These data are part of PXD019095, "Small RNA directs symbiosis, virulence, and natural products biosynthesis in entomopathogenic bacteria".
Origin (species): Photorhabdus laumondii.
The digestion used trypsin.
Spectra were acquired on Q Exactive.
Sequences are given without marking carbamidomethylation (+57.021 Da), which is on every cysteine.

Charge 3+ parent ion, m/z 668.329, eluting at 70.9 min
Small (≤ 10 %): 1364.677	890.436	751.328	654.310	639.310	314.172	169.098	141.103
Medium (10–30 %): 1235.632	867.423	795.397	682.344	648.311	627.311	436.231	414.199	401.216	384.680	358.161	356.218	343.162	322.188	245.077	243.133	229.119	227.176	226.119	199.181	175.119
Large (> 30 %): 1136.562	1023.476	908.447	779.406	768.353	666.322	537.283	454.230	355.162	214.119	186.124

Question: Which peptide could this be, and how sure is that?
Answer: NVEAPQEVIDELETNFR - 0.99

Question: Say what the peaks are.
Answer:
141.103,AP-CO internal
169.098,AP internal
175.119,y1
186.124,a2
214.119,b2
226.119,PQ internal
229.119,VE internal
243.133,EL internal
245.077,DE internal
322.188,y2
343.162,b3
355.162,PQE internal
358.161,IDE internal
414.199,b4
436.231,y3
454.230,PQEV internal
537.283,y4
639.310,b6
648.311,y5-H2O
666.322,y5
682.344,PQEVID internal
751.328,b7-NH3
768.353,b7
779.406,y6
795.397,y13 2+
867.423,b8
890.436,y7-H2O
908.447,y7
1023.476,y8
1136.562,y9
1235.632,y10
1364.677,y11

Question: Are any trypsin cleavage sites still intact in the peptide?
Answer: Zero.